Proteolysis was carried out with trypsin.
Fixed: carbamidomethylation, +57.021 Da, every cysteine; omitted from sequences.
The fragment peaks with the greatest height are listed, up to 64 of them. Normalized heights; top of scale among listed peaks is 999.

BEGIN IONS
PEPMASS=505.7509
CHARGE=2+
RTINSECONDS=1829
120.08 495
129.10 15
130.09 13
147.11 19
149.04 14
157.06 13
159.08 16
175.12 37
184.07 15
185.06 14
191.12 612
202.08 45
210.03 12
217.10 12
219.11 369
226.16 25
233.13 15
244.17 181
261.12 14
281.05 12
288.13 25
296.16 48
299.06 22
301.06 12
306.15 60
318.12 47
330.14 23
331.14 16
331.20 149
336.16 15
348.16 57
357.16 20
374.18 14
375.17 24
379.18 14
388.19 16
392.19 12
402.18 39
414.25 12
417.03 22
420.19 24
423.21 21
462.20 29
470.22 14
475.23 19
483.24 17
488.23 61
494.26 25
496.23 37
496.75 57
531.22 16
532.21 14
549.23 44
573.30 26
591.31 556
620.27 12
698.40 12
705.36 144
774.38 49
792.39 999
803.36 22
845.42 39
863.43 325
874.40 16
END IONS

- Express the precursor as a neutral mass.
  1009.487 Da, where the mass equals 2 times (m/z − 1.00728).

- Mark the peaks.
  792.39 is y7 | 191.12 is a2 | 591.31 is y5 | 120.08 is immonium F | 219.11 is b2 | 863.43 is y8 | 244.17 is y2 | 331.20 is y3 | 705.36 is y6 | 306.15 is b3 | 496.75 is precursor-18^2 | 348.16 is internal PYS | 774.38 is y7-18 | 296.16 is y5^2 | 202.08 is internal SN | 402.18 is b4-18 | 845.42 is y8-18 | 462.20 is internal SNPY | 573.30 is y5-18 | 288.13 is b3-18 | 494.26 is y4 | 226.16 is y2-18 | 375.17 is internal NPY | 420.19 is b4 | 330.14 is internal PYS-18 | 423.21 is y8-18^2 | 147.11 is y1 | 388.19 is y7-17^2 | 159.08 is internal AS | 233.13 is internal PY-28 | 129.10 is y1-18 | 184.07 is internal SN-18 | 261.12 is internal PY | 130.09 is y1-17 | 392.19 is a4

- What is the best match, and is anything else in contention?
  FASNPYSPK
Assignment confidence: 99%